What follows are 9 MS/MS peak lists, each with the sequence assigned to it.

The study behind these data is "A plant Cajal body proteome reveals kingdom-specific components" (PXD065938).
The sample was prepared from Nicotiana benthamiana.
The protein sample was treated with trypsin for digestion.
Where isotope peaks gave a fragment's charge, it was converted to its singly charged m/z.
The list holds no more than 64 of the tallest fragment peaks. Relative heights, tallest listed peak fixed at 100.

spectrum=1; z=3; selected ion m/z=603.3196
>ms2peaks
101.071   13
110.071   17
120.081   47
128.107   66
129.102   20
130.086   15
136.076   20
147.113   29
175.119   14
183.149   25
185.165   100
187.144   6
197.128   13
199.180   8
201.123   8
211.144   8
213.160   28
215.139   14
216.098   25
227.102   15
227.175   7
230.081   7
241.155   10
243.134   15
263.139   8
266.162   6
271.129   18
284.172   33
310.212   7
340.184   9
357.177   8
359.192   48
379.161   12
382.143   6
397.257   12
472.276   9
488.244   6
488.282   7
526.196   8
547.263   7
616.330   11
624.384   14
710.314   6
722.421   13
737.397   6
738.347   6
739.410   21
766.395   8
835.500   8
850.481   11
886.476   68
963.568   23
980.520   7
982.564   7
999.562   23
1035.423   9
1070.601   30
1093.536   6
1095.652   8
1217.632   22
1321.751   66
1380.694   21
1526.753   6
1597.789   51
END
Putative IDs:
  VITNYM(+15.99)ALFDNIIHK	99%
Formula: C83H130N20O23S
Intensity explained: 53%
Fragment annotation: 147.11 y1, 284.17 y2, 397.26 y3, 624.38 y5, 739.41 y6, 886.48 y7, 999.56 y8, 1070.60 y9, 1217.63 y10, 1380.69 y11, 213.16 b2, 738.35 b6, 129.10 y1-H2O, 130.09 y1-NH3, 266.16 y2-H2O, 185.17 a2, 187.14 internal-IT-CO, 197.13 internal-IT-H2O, 199.18 internal-II-CO, 215.14 internal-IT, 216.10 internal-TN, 227.18 internal-II, 379.16 internal-TNY, 382.14 internal-YM(+15.99)A, 526.20 internal-TNYM(+15.99), 110.07 imm. H, 120.08 imm. F, 136.08 imm. Y

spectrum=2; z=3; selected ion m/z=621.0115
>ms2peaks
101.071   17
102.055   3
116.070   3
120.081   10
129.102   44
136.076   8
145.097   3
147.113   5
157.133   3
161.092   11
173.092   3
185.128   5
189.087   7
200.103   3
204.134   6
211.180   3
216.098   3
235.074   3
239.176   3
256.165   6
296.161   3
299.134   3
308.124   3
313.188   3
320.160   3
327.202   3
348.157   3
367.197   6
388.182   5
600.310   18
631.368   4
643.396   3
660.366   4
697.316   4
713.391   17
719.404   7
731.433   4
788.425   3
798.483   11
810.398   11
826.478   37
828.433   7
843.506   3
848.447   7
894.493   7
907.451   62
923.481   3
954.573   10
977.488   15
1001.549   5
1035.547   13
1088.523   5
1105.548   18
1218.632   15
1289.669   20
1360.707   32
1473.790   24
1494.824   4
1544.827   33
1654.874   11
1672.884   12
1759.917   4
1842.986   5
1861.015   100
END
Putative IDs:
  RTAVGDLLKPLNSEYGK	99%
Formula: C82H137N23O26
Intensity explained: 50%
Fragment annotation: 147.11 y1, 204.13 y2, 367.20 y3, 697.32 y6, 810.40 y7, 907.45 y8, 1035.55 y9, 600.31 b6, 713.39 b7, 826.48 b8, 954.57 b9, 1494.82 b14, 129.10 y1-H2O, 798.48 a8, 1861.02 p, 102.06 imm. E, 136.08 imm. Y

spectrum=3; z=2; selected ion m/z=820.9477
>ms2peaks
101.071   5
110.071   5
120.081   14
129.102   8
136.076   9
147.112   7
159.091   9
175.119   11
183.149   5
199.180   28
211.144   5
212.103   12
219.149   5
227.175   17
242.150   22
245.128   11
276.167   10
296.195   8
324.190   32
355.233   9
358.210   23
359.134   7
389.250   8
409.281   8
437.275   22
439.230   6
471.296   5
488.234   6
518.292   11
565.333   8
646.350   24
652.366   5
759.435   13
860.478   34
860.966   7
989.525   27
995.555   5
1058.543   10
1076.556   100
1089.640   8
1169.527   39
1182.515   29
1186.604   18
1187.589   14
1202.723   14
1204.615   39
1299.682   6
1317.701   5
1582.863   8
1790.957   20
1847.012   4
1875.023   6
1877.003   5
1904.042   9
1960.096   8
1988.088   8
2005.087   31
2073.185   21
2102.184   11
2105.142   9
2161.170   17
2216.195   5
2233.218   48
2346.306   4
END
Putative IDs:
  (-17.03)-QVILQSETIQELTR	99%
Formula: C71H121N19O25
Intensity explained: 52%
Fragment annotation: 175.12 y1, 276.17 y2, 389.25 y3, 518.29 y4, 646.35 y5, 759.44 y6, 860.48 y7, 989.53 y8, 1076.56 y9, 1204.62 y10, 1317.70 y11, 324.19 b3, 437.28 b4, 565.33 b5, 652.37 b6, 1058.54 y9-H2O, 1186.60 y10-H2O, 1187.59 y10-NH3, 1299.68 y11-H2O, 296.20 a3, 409.28 a4, 199.18 internal-IL-CO, 227.18 internal-IL, 242.15 internal-LQ, 355.23 internal-ILQ, 101.07 imm. Q

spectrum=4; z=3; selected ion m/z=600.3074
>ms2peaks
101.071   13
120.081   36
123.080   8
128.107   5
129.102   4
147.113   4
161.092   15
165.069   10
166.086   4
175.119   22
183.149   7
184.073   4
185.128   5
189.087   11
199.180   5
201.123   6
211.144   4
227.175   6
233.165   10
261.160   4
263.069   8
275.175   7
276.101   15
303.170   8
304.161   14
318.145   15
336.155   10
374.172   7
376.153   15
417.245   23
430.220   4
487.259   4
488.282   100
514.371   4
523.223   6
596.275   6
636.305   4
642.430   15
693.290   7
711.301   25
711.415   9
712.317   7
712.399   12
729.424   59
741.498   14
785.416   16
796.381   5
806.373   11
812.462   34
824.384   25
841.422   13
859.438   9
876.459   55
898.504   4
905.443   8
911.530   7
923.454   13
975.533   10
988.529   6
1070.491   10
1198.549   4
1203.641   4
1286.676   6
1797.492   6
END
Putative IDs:
  TSFIM(+15.99)DLVM(+15.99)QLAIER	99%
Formula: C78H131N19O25S2
Intensity explained: 77%
Fragment annotation: 175.12 y1, 304.16 y2, 417.25 y3, 488.28 y4, 729.42 y6, 876.46 y7, 975.53 y8, 1203.64 y10, 189.09 b2, 336.16 b3, 596.28 b5, 711.30 b6, 824.38 b7, 923.45 b8, 1070.49 b9, 1198.55 b10, 711.42 y6-H2O, 712.40 y6-NH3, 812.46 y7-CH4SO, 859.44 y7-NH3, 430.22 y7-NH3²⁺, 911.53 y8-CH4SO, 1286.68 y11-CH4SO, 318.15 b3-H2O, 693.29 b6-H2O, 806.37 b7-H2O, 905.44 b8-H2O, 161.09 a2, 185.13 internal-LA, 233.17 internal-FI-CO, 261.16 internal-FI, 263.07 internal-M(+15.99)D, 276.10 internal-M(+15.99)Q, 376.15 internal-IM(+15.99)D, 523.22 internal-FIM(+15.99)D, 101.07 imm. Q, 120.08 imm. F

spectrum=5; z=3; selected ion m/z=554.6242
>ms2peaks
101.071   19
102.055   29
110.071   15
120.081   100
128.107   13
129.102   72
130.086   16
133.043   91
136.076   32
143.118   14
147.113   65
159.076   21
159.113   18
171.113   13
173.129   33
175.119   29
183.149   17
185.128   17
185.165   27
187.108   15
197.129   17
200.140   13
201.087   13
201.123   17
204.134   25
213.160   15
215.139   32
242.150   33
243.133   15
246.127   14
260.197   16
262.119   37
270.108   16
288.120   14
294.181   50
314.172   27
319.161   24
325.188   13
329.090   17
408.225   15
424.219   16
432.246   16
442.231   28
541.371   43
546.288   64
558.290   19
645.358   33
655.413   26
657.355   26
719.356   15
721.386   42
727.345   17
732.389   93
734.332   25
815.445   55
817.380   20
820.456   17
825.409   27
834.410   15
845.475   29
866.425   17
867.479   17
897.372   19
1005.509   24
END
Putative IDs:
  DKVQSVC(+57.02)LSVNIDGK	99%
Formula: C69H120N20O25S
Intensity explained: 40%
Fragment annotation: 147.11 y1, 204.13 y2, 319.16 y3, 432.25 y4, 546.29 y5, 645.36 y6, 732.39 y7, 845.48 y8, 1005.51 y9, 558.29 b5, 657.36 b6, 817.38 b7, 129.10 y1-H2O, 130.09 y1-NH3, 187.11 y2-NH3, 314.17 y6-H2O²⁺, 325.19 b3-H2O, 442.23 internal-VNID, 101.07 imm. Q, 133.04 imm. C(cam)

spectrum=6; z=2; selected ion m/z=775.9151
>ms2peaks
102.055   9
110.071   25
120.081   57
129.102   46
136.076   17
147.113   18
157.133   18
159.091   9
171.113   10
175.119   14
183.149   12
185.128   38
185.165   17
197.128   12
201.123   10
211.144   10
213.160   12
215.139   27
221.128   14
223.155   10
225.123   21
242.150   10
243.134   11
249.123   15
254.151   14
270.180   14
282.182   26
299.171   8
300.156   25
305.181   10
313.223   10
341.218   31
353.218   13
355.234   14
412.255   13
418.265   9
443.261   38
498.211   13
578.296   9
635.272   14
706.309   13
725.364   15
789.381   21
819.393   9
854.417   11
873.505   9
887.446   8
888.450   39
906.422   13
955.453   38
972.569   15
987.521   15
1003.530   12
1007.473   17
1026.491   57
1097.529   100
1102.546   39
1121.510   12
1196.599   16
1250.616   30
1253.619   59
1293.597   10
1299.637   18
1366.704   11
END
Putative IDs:
  IAIGVAATEFC(+57.02)IGTK	99%
Formula: C69H115N17O21S
Intensity explained: 45%
Fragment annotation: 147.11 y1, 305.18 y3, 418.27 y4, 578.30 y5, 725.36 y6, 955.45 y8, 1026.49 y9, 1097.53 y10, 1196.60 y11, 1253.62 y12, 1366.70 y13, 185.13 b2, 355.23 b4, 129.10 y1-H2O, 157.13 a2, 242.15 internal-AIG, 270.18 internal-IGV, 299.17 internal-GVAA, 341.22 internal-AIGV, 102.06 imm. E, 120.08 imm. F

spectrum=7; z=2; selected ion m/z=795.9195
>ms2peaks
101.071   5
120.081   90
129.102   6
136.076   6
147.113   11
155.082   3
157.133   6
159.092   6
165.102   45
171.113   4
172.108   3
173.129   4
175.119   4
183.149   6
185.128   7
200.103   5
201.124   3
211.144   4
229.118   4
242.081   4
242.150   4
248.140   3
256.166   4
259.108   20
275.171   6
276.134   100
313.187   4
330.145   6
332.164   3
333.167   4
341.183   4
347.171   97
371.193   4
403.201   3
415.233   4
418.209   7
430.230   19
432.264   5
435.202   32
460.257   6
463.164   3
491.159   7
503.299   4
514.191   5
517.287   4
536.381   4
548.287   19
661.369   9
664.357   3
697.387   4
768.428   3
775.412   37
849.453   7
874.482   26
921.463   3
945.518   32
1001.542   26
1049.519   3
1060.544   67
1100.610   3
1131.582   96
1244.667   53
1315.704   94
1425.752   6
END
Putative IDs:
  FQALADAVNLIC(+57.02)GAK	99%
Formula: C70H115N19O21S
Intensity explained: 80%
Fragment annotation: 147.11 y1, 275.17 y3, 435.20 y4, 548.29 y5, 661.37 y6, 775.41 y7, 874.48 y8, 945.52 y9, 1060.54 y10, 1131.58 y11, 1244.67 y12, 1315.70 y13, 276.13 b2, 347.17 b3, 460.26 b4, 129.10 y1-H2O, 201.12 y2-NH3, 1425.75 y14-H2O, 259.11 b2-NH3, 330.15 b3-NH3, 248.14 a2, 432.26 a4, 157.13 internal-AL-CO, 171.11 internal-AV, 172.11 internal-QA-CO, 185.13 internal-AL, 200.10 internal-QA, 256.17 internal-ALA, 313.19 internal-QAL, 371.19 internal-ALAD, 101.07 imm. Q, 120.08 imm. F

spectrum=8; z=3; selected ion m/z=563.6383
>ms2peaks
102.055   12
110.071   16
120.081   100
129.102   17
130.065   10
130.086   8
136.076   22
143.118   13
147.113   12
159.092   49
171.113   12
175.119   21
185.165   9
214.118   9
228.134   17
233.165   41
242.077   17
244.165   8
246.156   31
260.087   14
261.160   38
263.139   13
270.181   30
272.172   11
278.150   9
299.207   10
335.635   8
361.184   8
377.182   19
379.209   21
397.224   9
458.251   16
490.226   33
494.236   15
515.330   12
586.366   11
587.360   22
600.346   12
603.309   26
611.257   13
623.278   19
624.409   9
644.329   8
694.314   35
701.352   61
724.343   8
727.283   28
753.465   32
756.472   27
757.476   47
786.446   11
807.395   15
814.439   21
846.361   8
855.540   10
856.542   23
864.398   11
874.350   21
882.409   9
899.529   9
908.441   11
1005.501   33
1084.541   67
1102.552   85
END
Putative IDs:
  IFVGGLPPTLAEDGFR	99%
Formula: C79H121N19O22
Intensity explained: 41%
Fragment annotation: 175.12 y1, 379.21 y3, 494.24 y4, 623.28 y5, 694.31 y6, 807.40 y7, 908.44 y8, 1005.50 y9, 1102.55 y10, 261.16 b2, 587.36 b6, 1084.54 y10-H2O, 233.17 a2, 214.12 internal-VGG, 228.13 internal-GGL, 361.18 internal-FVGG, 102.06 imm. E, 120.08 imm. F

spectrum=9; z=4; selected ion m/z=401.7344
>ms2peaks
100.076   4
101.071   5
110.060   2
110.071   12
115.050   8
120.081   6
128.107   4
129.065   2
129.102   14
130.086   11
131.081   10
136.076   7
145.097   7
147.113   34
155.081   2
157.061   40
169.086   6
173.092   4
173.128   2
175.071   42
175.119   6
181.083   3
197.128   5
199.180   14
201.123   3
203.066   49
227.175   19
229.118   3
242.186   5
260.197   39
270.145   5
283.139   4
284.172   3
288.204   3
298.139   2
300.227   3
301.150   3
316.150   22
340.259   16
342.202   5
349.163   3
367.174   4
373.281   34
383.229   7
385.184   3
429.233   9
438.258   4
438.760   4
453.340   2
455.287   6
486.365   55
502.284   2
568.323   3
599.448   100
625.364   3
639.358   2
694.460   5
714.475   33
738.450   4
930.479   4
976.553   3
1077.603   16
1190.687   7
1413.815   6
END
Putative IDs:
  ATQIITTHIDILHK	99%
Formula: C72H122N20O21
Intensity explained: 19%
Fragment annotation: 147.11 y1, 284.17 y2, 625.36 y5, 738.45 y6, 438.26 y7²⁺, 976.55 y8, 1077.60 y9, 1190.69 y10, 173.09 b2, 301.15 b3, 129.10 y1-H2O, 130.09 y1-NH3, 1413.82 y12-H2O, 155.08 b2-H2O, 283.14 b3-H2O, 145.10 a2, 101.07 imm. Q, 110.07 imm. H, 438.76 y7²⁺+i